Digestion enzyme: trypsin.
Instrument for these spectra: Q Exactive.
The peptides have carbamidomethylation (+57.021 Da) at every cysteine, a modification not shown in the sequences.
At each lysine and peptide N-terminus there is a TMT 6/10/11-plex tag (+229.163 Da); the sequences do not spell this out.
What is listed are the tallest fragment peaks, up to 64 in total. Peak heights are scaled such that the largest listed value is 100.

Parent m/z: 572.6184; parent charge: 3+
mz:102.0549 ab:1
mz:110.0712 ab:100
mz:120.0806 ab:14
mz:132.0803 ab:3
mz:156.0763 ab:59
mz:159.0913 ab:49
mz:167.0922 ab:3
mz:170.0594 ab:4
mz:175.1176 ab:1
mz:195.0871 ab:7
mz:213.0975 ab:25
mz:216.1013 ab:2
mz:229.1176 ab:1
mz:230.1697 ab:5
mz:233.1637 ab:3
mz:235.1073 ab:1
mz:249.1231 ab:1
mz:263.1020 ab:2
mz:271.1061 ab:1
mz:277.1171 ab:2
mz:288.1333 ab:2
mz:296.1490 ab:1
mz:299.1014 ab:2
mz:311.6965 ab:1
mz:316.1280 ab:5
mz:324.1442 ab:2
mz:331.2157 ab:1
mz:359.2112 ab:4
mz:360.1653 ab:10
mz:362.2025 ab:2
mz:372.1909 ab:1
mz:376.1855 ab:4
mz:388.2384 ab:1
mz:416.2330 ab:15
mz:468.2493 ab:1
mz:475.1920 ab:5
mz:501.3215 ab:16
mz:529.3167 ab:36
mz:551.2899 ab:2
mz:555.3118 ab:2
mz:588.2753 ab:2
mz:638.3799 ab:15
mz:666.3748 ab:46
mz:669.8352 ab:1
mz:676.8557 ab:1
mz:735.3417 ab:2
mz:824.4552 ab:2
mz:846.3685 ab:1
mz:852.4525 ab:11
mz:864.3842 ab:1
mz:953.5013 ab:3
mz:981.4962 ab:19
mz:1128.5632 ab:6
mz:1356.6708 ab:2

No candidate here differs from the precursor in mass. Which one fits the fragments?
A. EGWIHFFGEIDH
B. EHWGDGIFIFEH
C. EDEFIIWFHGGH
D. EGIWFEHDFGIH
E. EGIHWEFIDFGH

Answer: E
Matched ions (b and y): 6 for A, 2 for B, 3 for C, 6 for D and 15 for E.

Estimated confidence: confident, 99%
Interpreted peaks:
102.0549: imm. E
110.0712: imm. H
120.0806: imm. F
156.0763: y(1)
159.0913: imm. W
195.0871: y(2)-H2O
213.0975: y(2)
229.1176: internal-ID
230.1697: intact tag
235.1073: internal-DF-CO
249.1231: internal-EF-CO
263.1020: internal-DF
277.1171: internal-EF
288.1333: internal-WE-CO
296.1490: internal-HW-CO
316.1280: internal-WE
324.1442: internal-HW
331.2157: a(1)
359.2112: b(1)
360.1653: y(3)
376.1855: internal-FID
388.2384: a(2)
416.2330: b(2)
475.1920: y(4)
501.3215: a(3)
529.3167: b(3)
588.2753: y(5)
638.3799: a(4)
666.3748: b(4)
669.8352: b(9)-H2O++
735.3417: y(6)
824.4552: a(5)
846.3685: y(7)-H2O
852.4525: b(5)
864.3842: y(7)
953.5013: a(6)
981.4962: b(6)
1128.5632: b(7)
1356.6708: b(9)